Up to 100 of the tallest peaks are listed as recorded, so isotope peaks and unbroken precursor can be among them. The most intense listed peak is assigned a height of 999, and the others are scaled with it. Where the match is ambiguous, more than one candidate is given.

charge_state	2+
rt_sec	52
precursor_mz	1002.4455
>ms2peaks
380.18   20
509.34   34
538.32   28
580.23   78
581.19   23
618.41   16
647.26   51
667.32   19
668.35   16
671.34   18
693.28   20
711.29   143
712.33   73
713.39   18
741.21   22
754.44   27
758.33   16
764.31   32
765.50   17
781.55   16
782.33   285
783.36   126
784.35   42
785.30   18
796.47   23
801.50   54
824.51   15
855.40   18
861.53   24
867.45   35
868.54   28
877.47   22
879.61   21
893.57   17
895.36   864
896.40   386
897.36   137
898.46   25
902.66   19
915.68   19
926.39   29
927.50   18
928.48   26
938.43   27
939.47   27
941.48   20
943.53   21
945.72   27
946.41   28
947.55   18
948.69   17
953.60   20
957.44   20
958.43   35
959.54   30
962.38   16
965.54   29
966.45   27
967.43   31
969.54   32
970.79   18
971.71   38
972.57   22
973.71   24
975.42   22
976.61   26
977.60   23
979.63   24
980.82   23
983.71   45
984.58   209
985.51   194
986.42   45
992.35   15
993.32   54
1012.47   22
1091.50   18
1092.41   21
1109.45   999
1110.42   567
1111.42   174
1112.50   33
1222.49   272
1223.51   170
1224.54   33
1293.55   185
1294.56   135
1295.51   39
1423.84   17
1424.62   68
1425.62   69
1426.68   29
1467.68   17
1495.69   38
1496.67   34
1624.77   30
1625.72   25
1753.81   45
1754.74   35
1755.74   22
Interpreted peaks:
538.32 → y(4)
667.32 → y(5)
1012.47 → y(8)
1109.45 → y(9)
1222.49 → y(10)
1293.55 → y(11)
647.26 → y(11)(2+)
1424.62 → y(12)
1495.69 → y(13)
1624.77 → y(14)
1753.81 → y(15)
380.18 → b(3)
509.34 → b(4)
580.23 → b(5)
711.29 → b(6)
782.33 → b(7)
895.36 → b(8)
1092.41 → y(9)-17
693.28 → b(6)-18
764.31 → b(7)-18
867.45 → a(8)
581.19 → b(5) M+1
712.33 → b(6) M+1
765.50 → b(7)-18 M+1
783.36 → b(7) M+1
896.40 → b(8) M+1
1110.42 → y(9) M+1
1223.51 → y(10) M+1
1294.56 → y(11) M+1
1425.62 → y(12) M+1
1496.67 → y(13) M+1
1625.72 → y(14) M+1
1754.74 → y(15) M+1
Proposed peptides: {"LHEEAMALPSEEEYAER": "near certain, 99%"}
Modifications: none; Formula: C85H130N22O32S; Calculated monoisotopic mass: 2002.8942 Da; Mass error: -8.9 ppm; Share of listed intensity explained: 68%; Cleavages seen: 10 of 16; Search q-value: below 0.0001; Order taken from the database: L1-H2, S10-E12, Y14-R17

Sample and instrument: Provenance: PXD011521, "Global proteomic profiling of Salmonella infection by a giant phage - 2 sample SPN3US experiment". The proteins had been digested by trypsin. MS/MS acquired on LTQ Orbitrap Velos. MS2 resolution: low (0.5 m/z tolerance).